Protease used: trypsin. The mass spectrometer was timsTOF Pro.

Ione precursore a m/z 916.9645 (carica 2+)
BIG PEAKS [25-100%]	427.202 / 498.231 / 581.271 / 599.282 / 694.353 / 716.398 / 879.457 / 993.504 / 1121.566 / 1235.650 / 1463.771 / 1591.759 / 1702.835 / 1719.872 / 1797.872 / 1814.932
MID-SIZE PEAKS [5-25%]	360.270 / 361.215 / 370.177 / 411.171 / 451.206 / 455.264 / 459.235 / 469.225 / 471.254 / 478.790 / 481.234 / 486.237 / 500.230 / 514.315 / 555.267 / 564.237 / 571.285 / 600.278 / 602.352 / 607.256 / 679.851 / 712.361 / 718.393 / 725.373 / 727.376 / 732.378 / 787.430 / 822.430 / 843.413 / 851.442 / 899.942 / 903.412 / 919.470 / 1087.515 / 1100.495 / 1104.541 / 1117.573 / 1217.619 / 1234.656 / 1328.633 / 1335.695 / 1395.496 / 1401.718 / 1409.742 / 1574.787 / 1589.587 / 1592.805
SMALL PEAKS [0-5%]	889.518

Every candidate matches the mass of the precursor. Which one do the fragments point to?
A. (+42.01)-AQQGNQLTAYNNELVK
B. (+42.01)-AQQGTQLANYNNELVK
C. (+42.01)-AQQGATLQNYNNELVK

Choice C, (+42.01)-AQQGATLQNYNNELVK.

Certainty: almost certain, 99%
Fragment matches: b(3) at 370.177, b(4) at 427.202, b(5) at 498.231, a(6) at 571.285, b(6)-H2O at 581.271, b(6) at 599.282, y(5) at 602.352, b(7)-H2O at 694.353, b(7) at 712.361, y(6) at 716.398, y(13) 2+ at 732.378, y(15)-H2O 2+ at 851.442, y(7) at 879.457, y(8) at 993.504, b(10)-NH3 at 1100.495, y(9)-NH3 at 1104.541, y(9) at 1121.566, y(10)-NH3 at 1217.619, y(10) at 1234.656, y(11) at 1335.695, y(13) at 1463.771, y(14)-NH3 at 1574.787, y(15)-NH3 at 1702.835, y(15) at 1719.872